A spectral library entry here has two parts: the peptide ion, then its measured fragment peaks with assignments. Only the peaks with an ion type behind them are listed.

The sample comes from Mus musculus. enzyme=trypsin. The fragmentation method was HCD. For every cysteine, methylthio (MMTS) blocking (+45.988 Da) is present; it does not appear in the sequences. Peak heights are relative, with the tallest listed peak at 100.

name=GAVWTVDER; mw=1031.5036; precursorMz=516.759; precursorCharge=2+
m/z	intensidad	asignación
72.081	100	imm(V)
74.061	22	imm(T)
84.045	26	imm(E-H2O)
88.040	11	imm(D)
101.071	22	a2
102.055	30	imm(E)
129.066	16	b2
159.092	65	imm(W)
173.128	19	int TV-CO
175.119	27	y1
183.113	15	int TV-H2O
201.123	10	int TV
228.134	21	b3
286.154	11	y2-H2O
304.161	61	y2
394.683	11	y6-NH3^2
419.188	10	y3
619.304	82	y5
805.380	70	y6
END
P(correct): 0.99